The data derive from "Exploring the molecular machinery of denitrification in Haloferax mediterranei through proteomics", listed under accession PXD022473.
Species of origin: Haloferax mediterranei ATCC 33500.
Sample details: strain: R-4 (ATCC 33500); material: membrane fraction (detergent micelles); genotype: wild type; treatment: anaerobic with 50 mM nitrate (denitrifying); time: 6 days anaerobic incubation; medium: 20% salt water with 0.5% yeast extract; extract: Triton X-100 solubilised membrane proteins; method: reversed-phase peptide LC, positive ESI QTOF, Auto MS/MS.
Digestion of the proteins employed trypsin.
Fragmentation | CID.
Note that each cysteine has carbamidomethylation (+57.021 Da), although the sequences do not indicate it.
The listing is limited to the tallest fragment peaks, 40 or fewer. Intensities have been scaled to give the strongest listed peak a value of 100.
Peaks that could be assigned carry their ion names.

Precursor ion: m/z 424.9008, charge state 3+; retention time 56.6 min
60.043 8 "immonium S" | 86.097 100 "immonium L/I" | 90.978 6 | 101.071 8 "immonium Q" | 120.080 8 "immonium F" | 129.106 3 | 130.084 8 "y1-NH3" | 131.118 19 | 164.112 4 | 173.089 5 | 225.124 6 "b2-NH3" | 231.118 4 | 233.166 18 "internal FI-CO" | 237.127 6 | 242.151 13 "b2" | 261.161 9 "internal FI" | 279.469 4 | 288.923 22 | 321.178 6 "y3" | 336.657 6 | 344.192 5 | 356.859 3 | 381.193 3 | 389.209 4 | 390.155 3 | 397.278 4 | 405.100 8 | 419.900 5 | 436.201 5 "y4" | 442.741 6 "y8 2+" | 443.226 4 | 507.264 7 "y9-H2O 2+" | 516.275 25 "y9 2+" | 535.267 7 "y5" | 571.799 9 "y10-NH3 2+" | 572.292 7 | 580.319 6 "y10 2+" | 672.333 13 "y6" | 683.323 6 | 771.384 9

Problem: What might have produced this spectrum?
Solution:
1. LQFIVHVDSSK: high

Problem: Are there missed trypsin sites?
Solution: It has none.

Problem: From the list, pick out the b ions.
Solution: b2.

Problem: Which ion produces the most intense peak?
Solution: The ion at m/z 86.097 is immonium L/I, corresponding to the immonium ion of leucine or isoleucine.

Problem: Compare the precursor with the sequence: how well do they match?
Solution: Since the calculated m/z is 424.9031, the error works out to -5.3 ppm.